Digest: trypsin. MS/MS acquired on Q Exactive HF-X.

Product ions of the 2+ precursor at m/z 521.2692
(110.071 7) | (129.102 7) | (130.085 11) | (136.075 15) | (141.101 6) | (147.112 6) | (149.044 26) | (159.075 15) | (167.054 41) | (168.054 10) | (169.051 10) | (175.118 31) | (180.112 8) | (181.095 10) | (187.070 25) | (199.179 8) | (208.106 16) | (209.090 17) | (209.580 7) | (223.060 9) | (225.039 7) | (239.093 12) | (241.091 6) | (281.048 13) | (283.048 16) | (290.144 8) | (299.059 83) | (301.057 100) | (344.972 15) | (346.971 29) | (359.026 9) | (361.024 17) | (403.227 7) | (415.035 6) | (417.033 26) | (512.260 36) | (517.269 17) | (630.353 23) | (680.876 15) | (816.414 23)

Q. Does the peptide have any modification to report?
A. Negative.

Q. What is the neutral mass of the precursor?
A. 1040.524 Da, found by subtracting 1.00728 from the m/z and multiplying the difference by 2.

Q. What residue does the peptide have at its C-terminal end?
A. R = arginine.

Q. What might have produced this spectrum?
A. {"QPGELNIDR": "99%"}

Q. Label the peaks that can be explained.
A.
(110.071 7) ? | (129.102 7) ? | (130.085 11) ? | (136.075 15) ? | (141.101 6) ? | (147.112 6) ? | (149.044 26) ? | (159.075 15) ? | (167.054 41) ? | (168.054 10) ? | (169.051 10) ? | (175.118 31) y1 | (180.112 8) ? | (181.095 10) ? | (187.070 25) ? | (199.179 8) ? | (208.106 16) b2-H2O | (209.090 17) b2-NH3 | (209.580 7) ? | (223.060 9) ? | (225.039 7) ? | (239.093 12) ? | (241.091 6) ? | (281.048 13) ? | (283.048 16) ? | (290.144 8) y2 | (299.059 83) ? | (301.057 100) ? | (344.972 15) ? | (346.971 29) ? | (359.026 9) ? | (361.024 17) ? | (403.227 7) y3 | (415.035 6) ? | (417.033 26) ? | (512.260 36) precursor-H2O++ | (517.269 17) y4 | (630.353 23) y5 | (680.876 15) ? | (816.414 23) y7

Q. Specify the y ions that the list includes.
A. y1, y2, y3, y4, y5 and y7.